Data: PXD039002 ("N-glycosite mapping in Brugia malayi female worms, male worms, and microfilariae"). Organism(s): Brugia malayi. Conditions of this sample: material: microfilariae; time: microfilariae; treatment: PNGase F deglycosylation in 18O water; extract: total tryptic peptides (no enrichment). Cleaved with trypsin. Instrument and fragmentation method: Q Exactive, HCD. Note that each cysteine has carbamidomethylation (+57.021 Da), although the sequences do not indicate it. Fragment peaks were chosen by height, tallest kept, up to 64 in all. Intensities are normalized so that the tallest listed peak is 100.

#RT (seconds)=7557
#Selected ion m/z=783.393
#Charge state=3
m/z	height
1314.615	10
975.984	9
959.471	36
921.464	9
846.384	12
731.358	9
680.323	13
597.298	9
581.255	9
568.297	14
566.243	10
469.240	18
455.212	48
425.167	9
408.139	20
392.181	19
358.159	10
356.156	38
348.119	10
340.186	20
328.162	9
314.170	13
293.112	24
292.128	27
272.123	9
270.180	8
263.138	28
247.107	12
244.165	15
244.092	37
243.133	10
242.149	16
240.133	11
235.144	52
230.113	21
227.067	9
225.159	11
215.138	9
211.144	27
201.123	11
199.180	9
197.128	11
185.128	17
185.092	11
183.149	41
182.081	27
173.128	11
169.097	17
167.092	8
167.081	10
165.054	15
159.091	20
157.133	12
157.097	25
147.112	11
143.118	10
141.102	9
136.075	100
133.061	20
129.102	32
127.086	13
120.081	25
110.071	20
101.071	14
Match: YVEPIEDIPSGNIAGLVGVDQY
Confidence: almost certain
Also possible: n/a
Mods: none | Formula: C106H162N24O36 | Explained intensity: 51% | Backbone bonds with an ion: 11 of 21 | Taxon: Brugia malayi | Observed mass: 2347.157 Da | Peptide ends: one end was not made by the enzyme
Peaks accounted for:
m/z 101.071: immonium Q
m/z 136.075: immonium Y
m/z 182.081: y1
m/z 235.144: a2
m/z 242.149: int(IAG)
m/z 263.138: b2
m/z 270.180: int(GLV)
m/z 272.123: int(GVD)
m/z 292.128: y2-H2O
m/z 293.112: y2-NH3
m/z 340.186: int(EPI)
m/z 356.156: int(PSGN)
m/z 358.159: int(IED)
m/z 392.181: b3
m/z 408.139: y3-NH3
m/z 425.167: y3
m/z 455.212: int(PIED)
m/z 469.240: int(PSGNI)
m/z 568.297: int(PIEDI)
m/z 581.255: y5
m/z 680.323: y6
m/z 731.358: b6
m/z 846.384: b7
m/z 921.464: y9
m/z 959.471: b8
m/z 1314.615: b12